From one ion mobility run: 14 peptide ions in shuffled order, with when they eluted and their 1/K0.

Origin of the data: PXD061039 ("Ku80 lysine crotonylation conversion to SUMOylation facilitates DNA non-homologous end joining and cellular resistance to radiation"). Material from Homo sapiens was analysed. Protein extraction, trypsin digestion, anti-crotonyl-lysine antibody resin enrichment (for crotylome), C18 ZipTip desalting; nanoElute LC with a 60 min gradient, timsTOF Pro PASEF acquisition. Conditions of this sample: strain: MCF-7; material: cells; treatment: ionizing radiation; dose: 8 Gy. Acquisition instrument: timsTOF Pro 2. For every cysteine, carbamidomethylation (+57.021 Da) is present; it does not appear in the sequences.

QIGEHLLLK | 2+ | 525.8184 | 21.3 min | 0.881
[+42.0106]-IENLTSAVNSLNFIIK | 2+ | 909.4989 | 63.3 min | 1.146
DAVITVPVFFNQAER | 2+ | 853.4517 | 72.5 min | 1.090
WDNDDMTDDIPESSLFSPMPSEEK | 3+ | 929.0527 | 71.4 min | 0.992
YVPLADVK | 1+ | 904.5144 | 21.0 min | 1.188
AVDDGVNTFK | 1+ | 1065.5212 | 14.1 min | 1.159
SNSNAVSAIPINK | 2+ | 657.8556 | 20.1 min | 0.953
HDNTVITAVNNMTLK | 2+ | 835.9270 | 36.4 min | 1.091
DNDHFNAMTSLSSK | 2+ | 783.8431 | 22.8 min | 1.031
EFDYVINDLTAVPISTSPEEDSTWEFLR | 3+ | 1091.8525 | 85.6 min | 1.105
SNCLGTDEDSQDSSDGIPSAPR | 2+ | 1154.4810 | 24.8 min | 1.208
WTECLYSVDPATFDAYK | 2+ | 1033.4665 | 63.5 min | 1.184
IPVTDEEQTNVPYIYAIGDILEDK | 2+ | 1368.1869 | 82.8 min | 1.350
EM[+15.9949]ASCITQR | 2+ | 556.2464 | 4.9 min | 0.869